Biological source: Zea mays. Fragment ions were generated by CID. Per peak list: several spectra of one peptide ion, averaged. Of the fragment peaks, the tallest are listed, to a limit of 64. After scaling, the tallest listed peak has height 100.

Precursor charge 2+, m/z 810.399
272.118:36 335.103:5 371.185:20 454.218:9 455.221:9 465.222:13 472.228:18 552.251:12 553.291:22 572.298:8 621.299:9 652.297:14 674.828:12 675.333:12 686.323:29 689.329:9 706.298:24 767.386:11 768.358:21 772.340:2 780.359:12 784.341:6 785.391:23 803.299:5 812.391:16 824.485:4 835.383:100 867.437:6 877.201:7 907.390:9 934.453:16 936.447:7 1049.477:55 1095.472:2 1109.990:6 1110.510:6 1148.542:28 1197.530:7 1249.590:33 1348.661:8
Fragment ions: y5 (465.222) | y6 (552.251) | y8 (835.383) | y9 (934.453) | y10 (1049.477) | y11 (1148.542) | y12 (1249.590) | y13 (1348.661) | y13^2 (674.828) | b3 (272.118) | b4 (371.185) | b5 (472.228) | b7 (686.323) | b8 (785.391) | b5-H2O (454.218) | b6-H2O (553.291) | b8-H2O (767.386) | y13^2 isotope (675.333)
Candidate peptides:
1) DGVVTVDVPWSGSSSK, very high
Theoretical neutral mass: 1618.7839 Da | Backbone bonds with an ion: 8 of 15 | Residues the ladder does not order: D1-V3, P9-W10, G12-K16